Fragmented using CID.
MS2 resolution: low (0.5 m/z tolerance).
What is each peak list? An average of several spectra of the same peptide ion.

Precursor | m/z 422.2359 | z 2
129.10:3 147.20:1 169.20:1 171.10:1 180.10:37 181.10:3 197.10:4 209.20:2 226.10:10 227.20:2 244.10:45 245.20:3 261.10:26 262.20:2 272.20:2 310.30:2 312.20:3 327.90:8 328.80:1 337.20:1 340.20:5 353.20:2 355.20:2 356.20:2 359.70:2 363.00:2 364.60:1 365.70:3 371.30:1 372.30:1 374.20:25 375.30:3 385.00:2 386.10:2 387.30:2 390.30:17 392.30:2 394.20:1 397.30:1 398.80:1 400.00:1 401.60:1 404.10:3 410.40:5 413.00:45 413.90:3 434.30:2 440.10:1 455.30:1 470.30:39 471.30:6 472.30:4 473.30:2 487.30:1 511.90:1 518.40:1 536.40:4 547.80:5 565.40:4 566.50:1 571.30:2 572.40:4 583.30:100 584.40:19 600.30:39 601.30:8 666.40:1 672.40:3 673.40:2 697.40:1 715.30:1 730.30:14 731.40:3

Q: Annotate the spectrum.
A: {"y2 +PK": 244.10, "y4 +PE": 470.30, "y5 +L": 583.30, "y6 +M[+15.9949]": 730.30, "y6++": 365.70, "b2 +IM[+15.9949]": 261.10, "b3 +L": 374.20, "b5 +PE": 600.30, "y1-H2O": 129.10, "y2-H2O": 226.10, "y3-H2O": 355.20, "y5-H2O": 565.40, "p-H2O++": 413.00, "b3 isotope": 375.30, "y5-H2O isotope": 566.50, "y5 isotope": 584.40, "b5 isotope": 601.30, "y6 isotope": 731.40}

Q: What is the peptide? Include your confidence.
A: IM[+15.9949]LPEPK [near certain, 99%]

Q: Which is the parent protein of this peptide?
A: Small ribosomal subunit protein uS3 (rps3, O60128), residues 190 to 196.

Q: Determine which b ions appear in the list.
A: b2, b3 and b5.

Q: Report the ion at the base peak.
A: Assignment for m/z 583.30: y5, i.e. the last 5 residues (LPEPK), charge 1+.

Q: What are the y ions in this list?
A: y2, y4, y5 and y6.